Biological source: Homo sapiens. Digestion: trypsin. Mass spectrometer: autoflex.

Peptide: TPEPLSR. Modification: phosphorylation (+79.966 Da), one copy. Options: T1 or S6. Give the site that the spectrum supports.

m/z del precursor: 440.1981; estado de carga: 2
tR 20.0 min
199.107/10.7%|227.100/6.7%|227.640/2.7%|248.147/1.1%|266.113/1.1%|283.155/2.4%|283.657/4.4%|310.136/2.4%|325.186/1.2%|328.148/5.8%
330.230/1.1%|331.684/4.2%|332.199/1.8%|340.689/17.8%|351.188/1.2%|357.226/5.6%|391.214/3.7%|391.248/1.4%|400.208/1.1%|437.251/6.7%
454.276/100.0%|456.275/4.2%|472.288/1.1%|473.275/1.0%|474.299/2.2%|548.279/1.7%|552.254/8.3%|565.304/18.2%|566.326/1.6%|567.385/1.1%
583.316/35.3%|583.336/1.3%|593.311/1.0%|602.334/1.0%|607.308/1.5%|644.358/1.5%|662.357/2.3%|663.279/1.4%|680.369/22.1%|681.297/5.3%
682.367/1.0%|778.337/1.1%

With the modification on S6 there is a fit to b2 at 199.107, b3 at 328.148 and y4 at 552.254; with it on T1 there is not. The modification sits at S6, so the peptide is TPEPLS(ph)R.

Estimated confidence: high
Labelled peaks: b2 199.107; PE internal 227.100; y4-H3PO4 2+ 227.640; b3-H2O 310.136; b3 328.148; y6-H3PO4 2+ 340.689; y3-H3PO4 357.226; p-H3PO4 2+ 391.214; y4-H3PO4 454.276; y4 552.254; y5-H3PO4 583.316; b6-H3PO4 607.308; y5-H2O 663.279; y6-H3PO4 680.369; y5 681.297; y6 778.337